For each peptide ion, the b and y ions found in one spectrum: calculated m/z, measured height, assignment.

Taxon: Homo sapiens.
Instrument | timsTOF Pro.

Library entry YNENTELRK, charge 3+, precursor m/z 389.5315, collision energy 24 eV
303.2139 0.671 = y2
323.6978 1.000 = y5^2
416.2980 0.581 = y3
545.3406 0.336 = y4
646.3882 0.371 = y5
760.4312 0.371 = y6

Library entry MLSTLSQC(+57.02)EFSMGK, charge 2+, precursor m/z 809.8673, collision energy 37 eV
204.1343 0.448 = y2
245.1318 0.917 = b2
332.1638 0.469 = b3
335.1747 0.455 = y3
422.2068 0.772 = y4
433.2115 0.759 = b4
546.2956 0.331 = b5
569.2752 0.565 = y5
633.3276 0.524 = b6
698.3178 0.414 = y6
761.3862 0.324 = b7
858.3484 0.131 = y7
986.4070 1.000 = y8
1050.4595 0.234 = b9
1073.4391 0.352 = y9
1186.5231 0.248 = y10
1287.5708 0.283 = y11
1374.6028 0.531 = y12
1487.6869 0.207 = y13

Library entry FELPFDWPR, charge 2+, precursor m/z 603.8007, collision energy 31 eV
277.1183 0.542 = b2
390.2024 1.000 = b3
458.2510 0.504 = y3
573.2780 0.195 = y4
720.3464 0.090 = y5
817.3992 0.481 = y6
930.4832 0.519 = y7

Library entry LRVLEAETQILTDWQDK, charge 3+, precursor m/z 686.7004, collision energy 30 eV
482.3449 0.645 = b4
611.3875 1.000 = b5
691.3046 0.490 = y5
792.3522 0.557 = y6
811.4672 0.369 = b7
905.4363 0.376 = y7
912.5149 0.329 = b8
1018.5204 0.295 = y8
1040.5735 0.329 = b9
1153.6576 0.201 = b10

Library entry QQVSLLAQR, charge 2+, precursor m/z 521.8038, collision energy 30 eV
257.1244 0.293 = b2
303.1775 0.384 = y2
356.1928 0.179 = b3
374.2146 0.319 = y3
487.2987 0.232 = y4
600.3828 0.327 = y5
687.4148 1.000 = y6
786.4832 0.392 = y7